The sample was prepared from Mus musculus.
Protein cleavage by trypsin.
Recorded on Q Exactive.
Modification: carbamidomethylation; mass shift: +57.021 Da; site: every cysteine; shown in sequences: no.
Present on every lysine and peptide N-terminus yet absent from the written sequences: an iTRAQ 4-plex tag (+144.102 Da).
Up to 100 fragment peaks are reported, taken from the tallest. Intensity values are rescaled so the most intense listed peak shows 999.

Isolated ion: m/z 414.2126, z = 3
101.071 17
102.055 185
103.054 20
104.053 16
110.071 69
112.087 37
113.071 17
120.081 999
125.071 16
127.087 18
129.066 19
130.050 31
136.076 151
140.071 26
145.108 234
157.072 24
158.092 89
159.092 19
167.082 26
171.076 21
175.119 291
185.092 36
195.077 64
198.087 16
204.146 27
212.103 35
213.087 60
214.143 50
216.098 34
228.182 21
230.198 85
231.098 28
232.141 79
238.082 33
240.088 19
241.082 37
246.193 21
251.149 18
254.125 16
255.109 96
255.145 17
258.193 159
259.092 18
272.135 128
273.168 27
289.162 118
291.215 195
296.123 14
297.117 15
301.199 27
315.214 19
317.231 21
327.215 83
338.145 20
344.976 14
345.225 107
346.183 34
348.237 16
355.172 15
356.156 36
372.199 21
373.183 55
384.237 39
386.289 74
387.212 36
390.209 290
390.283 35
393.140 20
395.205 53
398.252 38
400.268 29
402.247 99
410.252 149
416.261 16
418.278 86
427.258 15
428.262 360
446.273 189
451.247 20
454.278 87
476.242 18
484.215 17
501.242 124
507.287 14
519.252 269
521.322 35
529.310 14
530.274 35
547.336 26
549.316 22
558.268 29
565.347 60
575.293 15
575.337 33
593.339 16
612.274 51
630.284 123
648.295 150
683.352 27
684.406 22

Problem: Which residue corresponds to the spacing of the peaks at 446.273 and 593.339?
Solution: The peaks are 147.066 apart, matching phenylalanine (F) with residue mass 147.068.

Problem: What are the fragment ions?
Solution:
imm F: 120.081
b3-H2O+: 428.262
y1+: 175.119
y3+: 390.209
y4+: 519.252
intact tag: 145.108
b3+: 446.273
imm E: 102.055
b1+: 258.193
y5+: 648.295
y2-NH3+: 272.135
y4-H2O+: 501.242
y5-H2O+: 630.284
y2+: 289.162
b2+: 345.225
y1-NH3+: 158.092
a3+: 418.278
a1+: 230.198
b2-H2O+: 327.215
a4+: 565.347
internal ET-H2O: 213.087
y3-NH3+: 373.183
imm R-NH3: 112.087
internal EE-H2O: 241.082
internal TN: 216.098
internal ET: 231.098
y3-H2O+: 372.199
a2+: 317.231
internal EE: 259.092
b4+: 593.339
internal TN-H2O: 198.087

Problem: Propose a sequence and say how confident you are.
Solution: LSTFEETNR (confidence 99%)

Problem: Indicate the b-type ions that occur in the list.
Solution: b1, b2, b3 and b4.

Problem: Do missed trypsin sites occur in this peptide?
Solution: None were missed.

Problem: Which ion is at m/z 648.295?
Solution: The peak at m/z 648.295 belongs to y5+, i.e. the last 5 residues (EETNR), charge 1+.